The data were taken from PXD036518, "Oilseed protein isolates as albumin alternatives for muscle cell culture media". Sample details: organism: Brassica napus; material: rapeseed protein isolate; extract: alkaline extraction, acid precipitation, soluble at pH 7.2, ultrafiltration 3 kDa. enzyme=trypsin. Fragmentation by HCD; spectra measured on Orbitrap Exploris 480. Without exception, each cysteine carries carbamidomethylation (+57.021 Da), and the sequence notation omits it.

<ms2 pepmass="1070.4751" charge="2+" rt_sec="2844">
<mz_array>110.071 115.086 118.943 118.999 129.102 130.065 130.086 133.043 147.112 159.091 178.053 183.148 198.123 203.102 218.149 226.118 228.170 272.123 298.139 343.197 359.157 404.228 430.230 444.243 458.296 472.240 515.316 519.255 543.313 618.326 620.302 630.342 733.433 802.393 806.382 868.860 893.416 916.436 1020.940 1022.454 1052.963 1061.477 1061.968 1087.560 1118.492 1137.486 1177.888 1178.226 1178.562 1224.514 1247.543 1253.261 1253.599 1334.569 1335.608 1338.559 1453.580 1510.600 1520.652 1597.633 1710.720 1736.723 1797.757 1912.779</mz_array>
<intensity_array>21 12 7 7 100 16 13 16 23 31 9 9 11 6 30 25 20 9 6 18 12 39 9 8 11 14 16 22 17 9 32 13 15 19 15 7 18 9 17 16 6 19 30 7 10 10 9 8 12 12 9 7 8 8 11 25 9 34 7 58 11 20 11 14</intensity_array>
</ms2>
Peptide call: VKDSLSGDNSDESWTDWAK
Reliability: 0.99
Runners-up: none found
PTMs: none; Precursor mass error: -1.7 ppm; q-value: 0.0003; Measured neutral mass: 2138.936 Da; Residues the ladder does not order: none
Peak identities:
| m/z | ion |
|---|---|
| 129.102 | y1-H2O |
| 130.086 | y1-NH3 |
| 147.112 | y1 |
| 159.091 | Imm-W |
| 218.149 | y2 |
| 228.170 | b2 |
| 343.197 | b3 |
| 404.228 | y3 |
| 430.230 | b4 |
| 444.243 | int. KDSL |
| 515.316 | a5 |
| 519.255 | y4 |
| 543.313 | b5 |
| 620.302 | y5 |
| 630.342 | b6 |
| 802.393 | b8 |
| 806.382 | y6 |
| 868.860 | b16^2+ |
| 893.416 | y7 |
| 916.436 | b9 |
| 1020.940 | y18^2+ |
| 1022.454 | y8 |
| 1061.477 | parent-H2O^2+ |
| 1061.968 | parent-NH3^2+ |
| 1118.492 | b11 |
| 1137.486 | y9 |
| 1224.514 | y10 |
| 1247.543 | b12 |
| 1334.569 | b13 |
| 1338.559 | y11 |
| 1453.580 | y12 |
| 1510.600 | y13 |
| 1520.652 | b14 |
| 1597.633 | y14 |
| 1710.720 | y15 |
| 1736.723 | b16 |
| 1797.757 | y16 |
| 1912.779 | y17 |